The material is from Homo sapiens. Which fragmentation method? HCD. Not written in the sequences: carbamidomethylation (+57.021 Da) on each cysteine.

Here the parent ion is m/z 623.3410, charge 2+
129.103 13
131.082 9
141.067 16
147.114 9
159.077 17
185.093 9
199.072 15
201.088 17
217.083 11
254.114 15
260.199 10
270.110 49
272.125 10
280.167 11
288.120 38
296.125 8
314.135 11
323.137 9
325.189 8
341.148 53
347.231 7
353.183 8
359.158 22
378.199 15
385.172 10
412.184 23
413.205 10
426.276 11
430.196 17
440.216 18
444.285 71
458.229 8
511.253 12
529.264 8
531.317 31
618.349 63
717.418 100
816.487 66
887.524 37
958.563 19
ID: ASEAAVVSSPSLK
ID confidence: very high
Mass error: +5.0 ppm | Matched intensity: 87% | Bond coverage: 11 of 12 | From protein: Pseudouridylate synthase TRUB1 (TRUB1, Q8WWH5) | Position in protein: 3-15 | Taxon: Homo sapiens | Observed mass: 1244.667 Da
Ion assignments: [(129.103, "y1-H2O+"), (131.082, "a2+"), (141.067, "b2-H2O+"), (147.114, "y1+"), (159.077, "b2+"), (185.093, "int(SP)"), (199.072, "int(SE-H2O)"), (201.088, "int(EA)"), (217.083, "int(SE)"), (254.114, "int(EAA-H2O)"), (260.199, "y2+"), (270.110, "b3-H2O+"), (272.125, "int(EAA)"), (288.120, "b3+"), (341.148, "b4-H2O+"), (347.231, "y3+"), (359.158, "b4+"), (412.184, "b5-H2O+"), (426.276, "y4-H2O+"), (430.196, "b5+"), (444.285, "y4+"), (511.253, "b6-H2O+"), (529.264, "b6+"), (531.317, "y5+"), (618.349, "y6+"), (717.418, "y7+"), (816.487, "y8+"), (887.524, "y9+"), (958.563, "y10+")]